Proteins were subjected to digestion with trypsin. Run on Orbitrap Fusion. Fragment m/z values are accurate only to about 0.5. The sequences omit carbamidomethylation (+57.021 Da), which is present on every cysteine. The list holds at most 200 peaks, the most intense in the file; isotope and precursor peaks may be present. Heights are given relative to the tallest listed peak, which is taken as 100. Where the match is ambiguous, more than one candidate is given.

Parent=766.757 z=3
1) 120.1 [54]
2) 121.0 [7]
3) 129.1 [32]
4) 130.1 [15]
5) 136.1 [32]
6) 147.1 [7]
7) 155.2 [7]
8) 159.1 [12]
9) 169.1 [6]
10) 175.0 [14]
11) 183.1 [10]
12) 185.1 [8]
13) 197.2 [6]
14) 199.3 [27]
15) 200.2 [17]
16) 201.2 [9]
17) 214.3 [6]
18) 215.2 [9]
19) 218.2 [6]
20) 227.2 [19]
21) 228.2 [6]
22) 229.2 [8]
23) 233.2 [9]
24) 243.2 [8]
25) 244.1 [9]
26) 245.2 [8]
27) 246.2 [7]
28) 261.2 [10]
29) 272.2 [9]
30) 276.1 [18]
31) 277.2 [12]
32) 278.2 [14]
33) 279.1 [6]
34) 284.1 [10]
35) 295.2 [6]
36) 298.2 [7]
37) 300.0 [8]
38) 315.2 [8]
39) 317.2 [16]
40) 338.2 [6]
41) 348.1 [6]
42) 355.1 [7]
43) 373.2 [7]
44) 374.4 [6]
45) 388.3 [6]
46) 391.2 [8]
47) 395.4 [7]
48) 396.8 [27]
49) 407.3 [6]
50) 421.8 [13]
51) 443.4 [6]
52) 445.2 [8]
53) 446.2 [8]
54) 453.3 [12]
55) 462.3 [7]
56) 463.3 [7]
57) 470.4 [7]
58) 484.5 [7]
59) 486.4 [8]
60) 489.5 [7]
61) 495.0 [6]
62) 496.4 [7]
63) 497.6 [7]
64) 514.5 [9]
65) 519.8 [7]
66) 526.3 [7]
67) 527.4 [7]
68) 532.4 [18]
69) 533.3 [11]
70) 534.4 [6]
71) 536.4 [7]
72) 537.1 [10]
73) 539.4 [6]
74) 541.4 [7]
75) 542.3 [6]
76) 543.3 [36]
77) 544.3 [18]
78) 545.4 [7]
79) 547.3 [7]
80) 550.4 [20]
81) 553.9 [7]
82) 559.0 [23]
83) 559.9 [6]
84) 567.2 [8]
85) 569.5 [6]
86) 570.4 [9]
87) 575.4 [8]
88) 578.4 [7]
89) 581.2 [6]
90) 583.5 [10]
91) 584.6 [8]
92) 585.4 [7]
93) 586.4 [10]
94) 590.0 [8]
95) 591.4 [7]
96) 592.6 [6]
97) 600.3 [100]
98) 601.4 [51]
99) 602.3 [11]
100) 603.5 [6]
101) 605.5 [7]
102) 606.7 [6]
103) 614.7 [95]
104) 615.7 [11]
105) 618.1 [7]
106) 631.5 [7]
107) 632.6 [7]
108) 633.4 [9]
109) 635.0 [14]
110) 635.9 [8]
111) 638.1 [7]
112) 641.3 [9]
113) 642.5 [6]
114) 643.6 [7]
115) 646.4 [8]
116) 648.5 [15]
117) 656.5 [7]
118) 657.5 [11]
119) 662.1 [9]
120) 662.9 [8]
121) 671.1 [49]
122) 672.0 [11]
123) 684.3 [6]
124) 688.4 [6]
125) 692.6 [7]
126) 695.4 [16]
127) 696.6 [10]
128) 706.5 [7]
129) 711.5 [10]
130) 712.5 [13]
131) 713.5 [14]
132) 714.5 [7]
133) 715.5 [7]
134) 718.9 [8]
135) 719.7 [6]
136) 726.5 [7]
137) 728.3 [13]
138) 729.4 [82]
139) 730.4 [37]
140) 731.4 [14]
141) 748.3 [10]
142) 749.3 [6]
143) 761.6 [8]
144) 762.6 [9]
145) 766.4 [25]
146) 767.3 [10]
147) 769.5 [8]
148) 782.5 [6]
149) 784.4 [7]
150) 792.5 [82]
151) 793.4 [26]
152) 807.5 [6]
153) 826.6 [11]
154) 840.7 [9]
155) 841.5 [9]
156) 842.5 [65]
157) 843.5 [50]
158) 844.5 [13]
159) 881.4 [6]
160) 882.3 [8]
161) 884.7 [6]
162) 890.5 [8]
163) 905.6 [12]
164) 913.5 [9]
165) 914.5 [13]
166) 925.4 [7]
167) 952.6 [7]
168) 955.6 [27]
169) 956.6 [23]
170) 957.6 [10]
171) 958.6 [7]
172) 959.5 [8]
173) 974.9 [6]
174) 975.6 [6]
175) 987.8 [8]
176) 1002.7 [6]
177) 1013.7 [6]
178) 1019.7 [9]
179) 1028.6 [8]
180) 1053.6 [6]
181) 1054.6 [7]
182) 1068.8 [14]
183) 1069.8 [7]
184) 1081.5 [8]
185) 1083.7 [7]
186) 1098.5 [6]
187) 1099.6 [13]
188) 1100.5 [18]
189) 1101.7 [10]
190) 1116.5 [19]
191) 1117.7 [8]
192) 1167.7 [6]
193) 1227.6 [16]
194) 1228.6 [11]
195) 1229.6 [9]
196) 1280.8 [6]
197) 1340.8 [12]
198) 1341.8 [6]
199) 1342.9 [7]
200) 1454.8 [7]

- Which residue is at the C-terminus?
  Lysine, symbol K.

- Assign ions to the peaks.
  729.4 is y_19+++, 792.5 is y_7, 120.1 is Imm-F, 136.1 is Imm-Y, 129.1 is y_1-H2O, 199.3 is a_2, 793.4 is y_7 M+1, 559.0 is b_10++, 227.2 is b_2, 1116.5 is b_10, 532.4 is y_5, 695.4 is y_6, 712.5 is b_6, 905.6 is y_8, 696.6 is y_6 M+1, 840.7 is b_8, 1019.7 is y_9, 987.8 is b_9, 445.2 is y_4, 1117.7 is b_10 M+1, 769.5 is b_7, 147.1 is y_1, 218.2 is y_2

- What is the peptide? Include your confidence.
  - LIKPFLGAFEYNLPYSNLAK (confidence 0.99)

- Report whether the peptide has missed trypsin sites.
  Missed cleavages: none.

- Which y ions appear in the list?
  y1, y2, y4, y5, y6, y7, y8, y9 and y19.